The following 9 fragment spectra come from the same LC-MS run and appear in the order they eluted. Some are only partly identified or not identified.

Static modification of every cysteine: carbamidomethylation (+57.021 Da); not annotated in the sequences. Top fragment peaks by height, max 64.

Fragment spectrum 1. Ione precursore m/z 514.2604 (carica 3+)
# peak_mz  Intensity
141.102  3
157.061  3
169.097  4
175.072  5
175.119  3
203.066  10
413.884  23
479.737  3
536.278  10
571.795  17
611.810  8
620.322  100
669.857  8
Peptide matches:
* SDVPALQNCPQRR - 99%
Formula: C62H105N23O21S
Calculated monoisotopic mass: 1539.7576 Da
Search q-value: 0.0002
Precursor neutral mass: 1539.759 Da
Order not fixed by the main ion series: S1-D2, Q7-R12
Interpreted peaks:
ion	m/z
y10²⁺	620.322
y10³⁺	413.884
y9²⁺	571.795
y8²⁺	536.278
b2	203.066
y10-NH3²⁺	611.810
y11²⁺	669.857
a2	175.072
int. PA	169.097
y1	175.119
int. PA-CO	141.102
y7²⁺	479.737

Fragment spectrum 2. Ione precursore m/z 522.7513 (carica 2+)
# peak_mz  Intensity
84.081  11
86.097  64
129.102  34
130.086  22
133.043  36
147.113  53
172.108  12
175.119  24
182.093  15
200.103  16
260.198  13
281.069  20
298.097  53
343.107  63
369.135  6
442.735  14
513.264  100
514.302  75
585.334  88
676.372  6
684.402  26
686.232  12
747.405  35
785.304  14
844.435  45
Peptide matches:
* CHAAMDVLK - 99%
Formula: C43H73N13O13S2
Calculated monoisotopic mass: 1043.4892 Da
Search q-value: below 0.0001
Precursor neutral mass: 1043.488 Da
Order not fixed by the main ion series: A4-D6
Interpreted peaks:
ion	m/z
imm(L/I)	86.097
y1	147.113
b2	298.097
a1	133.043
y7	747.405
y1-H2O	129.102
y1-NH3	130.086
y8²⁺	442.735
b7	785.304
y2	260.198
b6	686.232
imm(K-NH3)	84.081
y6	676.372
b3	369.135

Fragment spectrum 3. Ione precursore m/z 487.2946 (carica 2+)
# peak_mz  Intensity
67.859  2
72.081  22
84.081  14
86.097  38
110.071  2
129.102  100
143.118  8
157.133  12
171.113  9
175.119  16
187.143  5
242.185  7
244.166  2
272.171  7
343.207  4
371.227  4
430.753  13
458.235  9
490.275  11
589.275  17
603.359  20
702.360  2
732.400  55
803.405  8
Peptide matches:
* LKEIFPAR - 99%
Formula: C46H76N12O11
Calculated monoisotopic mass: 972.5757 Da
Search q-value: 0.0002
Precursor neutral mass: 972.575 Da
Order not fixed by the main ion series: P6-A7
Interpreted peaks:
ion	m/z
y6	732.400
imm(L/I)	86.097
y5	603.359
y1	175.119
imm(K-NH3)	84.081
y7²⁺	430.753
y4	490.275
b2	242.185
b3	371.227
y3	343.207

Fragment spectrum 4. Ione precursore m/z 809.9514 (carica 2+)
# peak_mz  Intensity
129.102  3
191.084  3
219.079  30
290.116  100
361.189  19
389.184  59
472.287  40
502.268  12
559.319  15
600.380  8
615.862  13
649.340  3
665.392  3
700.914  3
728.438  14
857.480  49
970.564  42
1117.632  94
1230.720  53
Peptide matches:
* SMAVIFIEQKPVTR - 99%
Formula: C73H123N19O20S
Calculated monoisotopic mass: 1617.8912 Da
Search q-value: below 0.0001
Precursor neutral mass: 1617.888 Da
Order not fixed by the main ion series: S1-M2, P11-R14
Interpreted peaks:
ion	m/z
b3	290.116
y9	1117.632
b4	389.184
y10	1230.720
y7	857.480
y8	970.564
y4	472.287
b2	219.079
a4	361.189
y9²⁺	559.319
y6	728.438
y10²⁺	615.862
b5	502.268
y5	600.380
a2	191.084
b6	649.340
y11²⁺	665.392
y12²⁺	700.914

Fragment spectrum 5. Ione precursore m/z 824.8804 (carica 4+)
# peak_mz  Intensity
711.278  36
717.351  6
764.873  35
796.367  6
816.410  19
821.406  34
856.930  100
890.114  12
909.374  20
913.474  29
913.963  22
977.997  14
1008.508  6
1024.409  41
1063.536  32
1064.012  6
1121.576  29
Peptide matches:
* RQMTTIFGDNIHNIAIEGNFDDCQEMVK - 45%
* RQMTTLFGDNIHNIAIEGNFDDCQEMVK - 45%
I/L variants: identical fragment masses.
Precursor neutral mass: 3295.492 Da
Interpreted peaks (best match):
ion	m/z
b15²⁺	856.930
y8	1024.409
b13²⁺	764.873
b14²⁺	821.406
b19²⁺	1063.536
b16²⁺	913.474
y7	909.374
b17²⁺	977.997

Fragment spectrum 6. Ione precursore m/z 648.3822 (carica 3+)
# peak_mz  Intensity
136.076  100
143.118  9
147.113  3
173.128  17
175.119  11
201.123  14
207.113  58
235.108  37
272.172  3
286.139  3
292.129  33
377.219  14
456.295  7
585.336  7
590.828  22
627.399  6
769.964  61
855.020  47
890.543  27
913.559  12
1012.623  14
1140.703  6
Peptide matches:
* YAGIGDIIKVTVKEAIPR - 99%
Formula: C89H151N23O25
Calculated monoisotopic mass: 1942.1251 Da
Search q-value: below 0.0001
Precursor neutral mass: 1942.125 Da
Order not fixed by the main ion series: G5-I7, T11-K13, A15-I16
Interpreted peaks:
ion	m/z
imm(Y)	136.076
y14²⁺	769.964
a2	207.113
y16²⁺	855.020
b2	235.108
b3	292.129
y17²⁺	890.543
int. VT-CO	173.128
y9	1012.623
int. VT	201.123
y8	913.559
y1	175.119
y5	585.336
y4	456.295
y11²⁺	627.399
y10	1140.703
y2	272.172
int. IGD	286.139

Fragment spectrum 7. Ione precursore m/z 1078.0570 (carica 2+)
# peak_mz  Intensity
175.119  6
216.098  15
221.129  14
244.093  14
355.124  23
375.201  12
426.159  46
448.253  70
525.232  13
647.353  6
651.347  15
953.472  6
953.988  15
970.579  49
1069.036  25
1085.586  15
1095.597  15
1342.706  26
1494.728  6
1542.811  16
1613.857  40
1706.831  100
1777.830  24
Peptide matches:
* QQDAVASIEQDPLIQQMIK - 90%
Formula: C92H155N25O32S
Calculated monoisotopic mass: 2154.0991 Da
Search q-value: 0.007
Precursor neutral mass: 2154.099 Da
Order not fixed by the main ion series: Q1-V5, S7-I8, E9-Q10, P12-I14, Q15-K19
Interpreted peaks:
ion	m/z
y8	970.579
b4-NH3	426.159
y14	1613.857
y11	1342.706
precursor-H2O²⁺	1069.036
b3-NH3	355.124
y13	1542.811
int. QD-CO	216.098
y9	1085.586
int. QD	244.093
b5-NH3	525.232
y5	647.353

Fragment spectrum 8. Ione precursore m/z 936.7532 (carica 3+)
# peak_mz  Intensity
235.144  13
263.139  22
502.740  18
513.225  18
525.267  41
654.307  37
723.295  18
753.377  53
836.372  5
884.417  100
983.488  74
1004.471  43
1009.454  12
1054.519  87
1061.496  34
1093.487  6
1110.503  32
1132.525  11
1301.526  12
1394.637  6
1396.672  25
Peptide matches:
* QEGFNYQGYVDIFDAGPAIECDTAK - 90%
Formula: C124H178N30O43S
Calculated monoisotopic mass: 2807.2385 Da
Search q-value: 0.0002
Precursor neutral mass: 2807.238 Da
Order not fixed by the main ion series: Q1-D11, F13-D14, P17-A18, E20-K25
Interpreted peaks:
ion	m/z
y9	1004.471
y10	1061.496
y9²⁺	502.740
y6	723.295
b11	1301.526
y11	1132.525
y13	1394.637
y7	836.372

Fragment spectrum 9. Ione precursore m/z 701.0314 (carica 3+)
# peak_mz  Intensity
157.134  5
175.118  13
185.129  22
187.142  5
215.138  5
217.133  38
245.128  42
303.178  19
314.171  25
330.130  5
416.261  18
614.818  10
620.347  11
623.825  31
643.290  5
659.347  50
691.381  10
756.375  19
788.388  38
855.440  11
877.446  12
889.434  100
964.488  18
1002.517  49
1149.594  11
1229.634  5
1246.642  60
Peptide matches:
* LAELDDVVPFLTENELGAR - 99%
Formula: C93H149N23O32
Calculated monoisotopic mass: 2100.0739 Da
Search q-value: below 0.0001
Precursor neutral mass: 2100.072 Da
Order not fixed by the main ion series: L1-A2, L4-V7, N14-E15, G17-A18
Interpreted peaks:
ion	m/z
y8	889.434
y11	1246.642
y6	659.347
y9	1002.517
int. PF	245.128
int. PF-CO	217.133
y7	788.388
y11²⁺	623.825
b3	314.171
b2	185.129
y3	303.178
b7	756.375
y4	416.261
y1	175.118
b8	855.440
y10	1149.594
y11-H2O²⁺	614.818
int. LT-CO	187.142
a2	157.134
int. DDV	330.130
int. LT	215.138

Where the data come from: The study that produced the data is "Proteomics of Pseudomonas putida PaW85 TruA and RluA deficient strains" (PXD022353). Sample origin: Pseudomonas putida KT2440. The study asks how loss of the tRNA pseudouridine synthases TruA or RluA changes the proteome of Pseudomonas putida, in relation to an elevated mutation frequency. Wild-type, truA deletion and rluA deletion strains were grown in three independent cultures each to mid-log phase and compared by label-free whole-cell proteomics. Experimental condition: strain: PaW85 (KT2440 isogenic); material: whole cells; genotype: wild type; medium: M9 glucose + casamino acids; time: mid-log phase. Protease used: trypsin. Mass spectrometer used: LTQ Orbitrap XL.